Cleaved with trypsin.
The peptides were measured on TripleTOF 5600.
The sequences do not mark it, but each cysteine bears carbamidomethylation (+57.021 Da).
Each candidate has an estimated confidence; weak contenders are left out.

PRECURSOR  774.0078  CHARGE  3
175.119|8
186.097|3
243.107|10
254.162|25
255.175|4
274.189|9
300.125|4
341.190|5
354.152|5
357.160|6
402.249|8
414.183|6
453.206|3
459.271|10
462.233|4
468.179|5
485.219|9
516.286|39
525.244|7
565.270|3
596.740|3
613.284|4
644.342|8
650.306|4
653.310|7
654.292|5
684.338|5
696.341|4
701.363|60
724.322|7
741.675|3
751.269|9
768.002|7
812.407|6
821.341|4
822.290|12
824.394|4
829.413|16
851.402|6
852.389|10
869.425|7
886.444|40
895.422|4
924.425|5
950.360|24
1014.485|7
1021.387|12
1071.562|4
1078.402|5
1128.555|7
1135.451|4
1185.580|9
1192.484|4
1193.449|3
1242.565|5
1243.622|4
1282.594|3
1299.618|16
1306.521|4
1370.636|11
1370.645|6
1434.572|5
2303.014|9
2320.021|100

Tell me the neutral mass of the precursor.
Multiplying (m/z − 1.00728) by 3 gives a neutral mass of 2319.002 Da.

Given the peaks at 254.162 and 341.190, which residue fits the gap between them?
The step is 87.028; serine (S) has residue mass 87.032 and matches it.

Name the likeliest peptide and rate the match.
RPSS(+79.97)DQAQAGGGGGQGQGQGGGAVR
Est. probability: 0.85
Also possible: RPS(+79.97)SDQAQAGGGGGQGQGQGGGAVR, 0.15

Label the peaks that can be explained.
precursor (2320.021), y8 (701.363), y10 (886.444), y6 (516.286), b2 (254.162), b8 (950.360), y16 (1299.618), y9 (829.413), y5 (459.271), internal-GGQ (243.107), b8-H3PO4 (852.389), y2 (274.189), y14 (1185.580), b6 (751.269), y1 (175.119), y7 (644.342), y4 (402.249), y10-NH3 (869.425), b5-H3PO4 (525.244), b6-H3PO4 (653.310), y13 (1128.555), precursor-H2O³⁺ (768.002), y9-NH3 (812.407), y17 (1370.645), b15 (1434.572), y8-NH3 (684.338), b3 (341.190), b12 (1192.484), y16²⁺ (650.306), b11 (1135.451), y15-NH3²⁺ (613.284), b14 (1306.521), y16-NH3 (1282.594), b12²⁺ (596.740)

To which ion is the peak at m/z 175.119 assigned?
m/z 175.119 = y1; the last residue (R), charge 1+.

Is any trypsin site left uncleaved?
None.